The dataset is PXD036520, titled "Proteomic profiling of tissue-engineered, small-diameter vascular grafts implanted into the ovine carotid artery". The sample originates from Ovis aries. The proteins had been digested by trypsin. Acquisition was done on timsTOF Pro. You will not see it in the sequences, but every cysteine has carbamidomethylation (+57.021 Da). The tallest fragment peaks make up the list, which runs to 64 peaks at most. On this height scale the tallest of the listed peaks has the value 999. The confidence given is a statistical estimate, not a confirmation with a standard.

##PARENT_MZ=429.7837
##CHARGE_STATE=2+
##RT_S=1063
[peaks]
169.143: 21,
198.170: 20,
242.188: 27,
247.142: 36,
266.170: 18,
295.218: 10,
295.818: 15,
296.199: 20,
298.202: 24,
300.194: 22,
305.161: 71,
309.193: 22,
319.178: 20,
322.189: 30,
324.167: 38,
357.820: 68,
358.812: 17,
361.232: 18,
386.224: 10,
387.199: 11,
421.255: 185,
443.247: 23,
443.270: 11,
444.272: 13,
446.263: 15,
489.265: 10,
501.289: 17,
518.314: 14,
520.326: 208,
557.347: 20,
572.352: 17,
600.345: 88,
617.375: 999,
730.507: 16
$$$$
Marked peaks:
* 322.189 = y2
* 421.255 = y3
* 520.326 = y4
* 617.375 = y5
* 309.193 = y5(2+)
* 242.188 = b2
* 305.161 = y2-17
* 600.345 = y5-17
* 296.199 = int(PVV)
* 443.270 = int(PVVF)
Peptide call: KIPVVFR
Match probability: 95%
PTMs: none
Calculated monoisotopic mass: 857.5487 Da
Matched intensity: 77%
Cleavages seen: 4 of 6
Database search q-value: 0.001
Observed mass: 857.553 Da